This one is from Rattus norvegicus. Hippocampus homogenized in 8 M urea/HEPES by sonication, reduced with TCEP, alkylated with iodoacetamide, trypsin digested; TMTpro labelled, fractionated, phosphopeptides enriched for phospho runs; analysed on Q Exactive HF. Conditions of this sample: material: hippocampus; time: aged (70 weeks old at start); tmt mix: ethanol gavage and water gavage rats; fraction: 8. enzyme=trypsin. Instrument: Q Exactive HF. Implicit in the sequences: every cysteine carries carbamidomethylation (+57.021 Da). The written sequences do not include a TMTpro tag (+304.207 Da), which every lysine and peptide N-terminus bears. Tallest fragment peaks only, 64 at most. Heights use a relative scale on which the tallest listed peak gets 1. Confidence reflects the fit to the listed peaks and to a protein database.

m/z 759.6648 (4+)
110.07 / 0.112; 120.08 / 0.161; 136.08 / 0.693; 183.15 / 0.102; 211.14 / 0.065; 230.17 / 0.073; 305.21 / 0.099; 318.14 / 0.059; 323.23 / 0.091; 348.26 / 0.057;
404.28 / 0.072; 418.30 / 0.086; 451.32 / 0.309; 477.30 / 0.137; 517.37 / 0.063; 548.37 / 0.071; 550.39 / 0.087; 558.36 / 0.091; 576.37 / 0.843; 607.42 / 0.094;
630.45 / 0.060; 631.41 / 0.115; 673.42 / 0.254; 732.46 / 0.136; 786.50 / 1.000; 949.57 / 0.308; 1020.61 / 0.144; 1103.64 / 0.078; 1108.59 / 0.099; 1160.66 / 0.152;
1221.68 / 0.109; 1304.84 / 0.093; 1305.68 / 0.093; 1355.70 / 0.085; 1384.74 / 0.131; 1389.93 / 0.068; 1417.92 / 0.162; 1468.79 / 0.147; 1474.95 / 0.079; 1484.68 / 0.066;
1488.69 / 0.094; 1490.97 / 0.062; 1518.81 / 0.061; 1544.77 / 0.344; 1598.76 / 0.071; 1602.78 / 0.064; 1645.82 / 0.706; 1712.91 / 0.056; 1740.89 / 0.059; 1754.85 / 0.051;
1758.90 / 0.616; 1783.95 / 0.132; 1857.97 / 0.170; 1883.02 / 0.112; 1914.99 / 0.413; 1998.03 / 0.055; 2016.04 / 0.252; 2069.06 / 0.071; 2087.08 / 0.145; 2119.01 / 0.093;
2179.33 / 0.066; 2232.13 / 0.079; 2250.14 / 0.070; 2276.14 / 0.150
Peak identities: 451.32 y1 +K | 607.42 y2 +R | 1108.59 y6 | 1221.68 y7 +I | 1384.74 y8 +Y | 1544.77 y9 +C | 1645.82 y10 +T | 1758.90 y11 +L | 1857.97 y12 +V | 1914.99 y13 +G | 2016.04 y14 +T | 2087.08 y15 +A | 2250.14 y16 +Y | 477.30 b2 +AT | 576.37 b3 +V | 673.42 b4 +P | 786.50 b5 +I | 949.57 b6 +Y | 1020.61 b7 +A | 1740.89 y11-H2O | 1998.03 y14-H2O | 2069.06 y15-H2O | 2232.13 y16-H2O | 558.36 b3-H2O | 1103.64 b8-H2O | 1160.66 b9-H2O | 348.26 a1 | 548.37 a3 | 183.15 int. PI-CO | 211.14 int. PI | 136.08 Imm-Y | 305.21 cleaved tag
Sequence: ATVPIYATGVLTCYIQEEDRK
Certainty: 99%
Close rivals: nothing close
Error: +0.2 ppm
Share of listed intensity explained: 73%
Bond coverage: 16 of 20
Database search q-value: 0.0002
Protein: RAB11-binding protein RELCH (Relch, A0A8I5ZRA1)
Location: 915-935
Neutral mass: 3034.630 Da
Stretches of unproven order: A1-T2, Q16-D19